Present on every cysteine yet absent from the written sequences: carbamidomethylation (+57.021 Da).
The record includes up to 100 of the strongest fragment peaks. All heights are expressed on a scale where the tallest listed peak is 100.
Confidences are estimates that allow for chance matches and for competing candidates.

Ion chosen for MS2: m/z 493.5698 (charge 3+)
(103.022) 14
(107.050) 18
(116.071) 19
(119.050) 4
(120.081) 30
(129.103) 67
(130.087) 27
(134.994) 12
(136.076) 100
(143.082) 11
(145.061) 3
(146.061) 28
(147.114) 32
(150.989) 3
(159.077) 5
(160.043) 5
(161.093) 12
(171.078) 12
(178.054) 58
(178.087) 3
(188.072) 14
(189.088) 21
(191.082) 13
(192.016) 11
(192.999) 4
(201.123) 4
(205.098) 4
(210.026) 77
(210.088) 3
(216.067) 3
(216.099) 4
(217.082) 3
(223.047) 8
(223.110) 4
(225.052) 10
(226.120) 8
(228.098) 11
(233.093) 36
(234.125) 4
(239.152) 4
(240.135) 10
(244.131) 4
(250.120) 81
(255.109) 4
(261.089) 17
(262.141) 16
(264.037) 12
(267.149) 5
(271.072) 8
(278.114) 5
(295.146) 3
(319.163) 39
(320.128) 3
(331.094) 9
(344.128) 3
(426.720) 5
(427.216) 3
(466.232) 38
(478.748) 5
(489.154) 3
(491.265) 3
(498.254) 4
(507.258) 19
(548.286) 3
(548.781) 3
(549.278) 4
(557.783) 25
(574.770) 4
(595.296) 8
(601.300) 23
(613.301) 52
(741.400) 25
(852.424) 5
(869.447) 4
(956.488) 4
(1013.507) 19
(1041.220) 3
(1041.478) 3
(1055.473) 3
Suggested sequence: NYSTGSQKFFGDK 99%
Peptide ends: one end was not made by the enzyme; Residues whose order the peaks leave open: N1-Y2, S6-Q7
Assigned peaks: 120.08 = F immonium, 129.10 = y1-H2O, 130.09 = y1-NH3, 136.08 = Y immonium, 145.06 = internal-GS, 147.11 = y1, 159.08 = internal-TG, 161.09 = internal-ST-CO, 171.08 = internal-ST-H2O, 189.09 = internal-ST, 205.10 = internal-FG, 216.10 = internal-SQ, 244.13 = y2-H2O, 250.12 = a2, 261.09 = b2-NH3, 262.14 = y2, 267.15 = internal-FF-CO, 278.11 = b2, 295.15 = internal-FF, 319.16 = y3, 320.13 = internal-FGD, 426.72 = y7-NH3++, 466.23 = y4, 478.75 = y8++, 491.27 = internal-SQKF, 498.25 = y9-H2O++, 507.26 = y9++, 548.78 = y10-H2O++, 557.78 = y10++, 595.30 = y5-H2O, 601.30 = y11++, 613.30 = y5, 741.40 = y6, 852.42 = y7-NH3, 956.49 = y8, 1013.51 = y9

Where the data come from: Cleaved with trypsin. Spectra were acquired by HCD fragmentation; the instrument was Q Exactive HF.